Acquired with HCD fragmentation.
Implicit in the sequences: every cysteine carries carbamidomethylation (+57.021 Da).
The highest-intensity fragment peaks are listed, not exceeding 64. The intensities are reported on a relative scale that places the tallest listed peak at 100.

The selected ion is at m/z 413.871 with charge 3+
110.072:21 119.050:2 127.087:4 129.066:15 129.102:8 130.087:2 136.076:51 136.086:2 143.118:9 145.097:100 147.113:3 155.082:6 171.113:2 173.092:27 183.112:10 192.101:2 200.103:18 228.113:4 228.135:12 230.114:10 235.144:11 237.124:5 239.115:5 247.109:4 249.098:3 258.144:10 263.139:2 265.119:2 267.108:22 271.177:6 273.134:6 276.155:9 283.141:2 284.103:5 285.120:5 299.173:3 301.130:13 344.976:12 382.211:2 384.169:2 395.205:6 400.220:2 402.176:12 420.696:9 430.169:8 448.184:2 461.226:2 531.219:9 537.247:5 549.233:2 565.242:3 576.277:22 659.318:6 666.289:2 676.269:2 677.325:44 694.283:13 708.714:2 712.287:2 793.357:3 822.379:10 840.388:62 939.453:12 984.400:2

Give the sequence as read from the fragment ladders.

The precursor is at m/z 413.871, its charge is 3+, and its neutral mass is 1238.591 Da.

We read the y series from the C-terminus, starting from water plus a proton (19.018):
y1 147.113: +128.095 = K
y2 276.155: +129.042 = E
y4 576.277: +300.122 = possibly H + Y, or N + W
y5 677.325: +101.048 = T
y6 840.388: +163.063 = Y
y7 939.453: +99.065 = V
Delta (MH+ - last y): 300.15 = an unresolved gap

The b series goes from the N-terminus, and its starting value is a proton (1.007):
b2 173.092: +172.085 = possibly A + T
b3 230.114: +57.022 = G
b5 400.220: +170.106 = possibly A + V, or G + L/I

Joining the ladders at b 230.114 and y 939.453: 71.04 = A

These steps get as far as [172.085 Da]GAVYT[300.122 Da]EK, leaving the gaps open.

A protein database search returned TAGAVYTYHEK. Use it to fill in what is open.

TA accounts for the 172.085 gap (calc. 172.085).
YH accounts for the 300.122 gap (calc. 300.122).
Whole peptide: calculated 1238.593 Da, measured 1238.591.

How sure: 0.99
Peak annotations: a2 (145.097), y6 (840.388), imm. Y (136.076), y5 (677.325), b2 (173.092), HE internal (267.108), y4 (576.277), imm. H (110.072), AGA internal (200.103), AG internal (129.066), YH internal (301.130), TYH internal (402.176), GAV internal (228.135), y7 (939.453), VY-CO internal (235.144), b3 (230.114), y2-H2O (258.144), y6-H2O (822.379), AV-CO internal (143.118), y2 (276.155), y6^2+ (420.696), TYHE internal (531.219), y1-H2O (129.102), YHE internal (430.169), b2-H2O (155.082), y3-H2O (395.205), y5-H2O (659.318), YH-CO internal (273.134), YT-CO internal (237.124), HE-CO internal (239.115), YT-H2O internal (247.109), y1 (147.113), AGAV internal (299.173), YTYH internal (565.242), HE-H2O internal (249.098), YT internal (265.119), y1-NH3 (130.087), AV internal (171.113), y7-H2O^2+ (461.226), VY internal (263.139), b5-H2O (382.211), TYH-H2O internal (384.169), b4-H2O (283.141), b5 (400.220)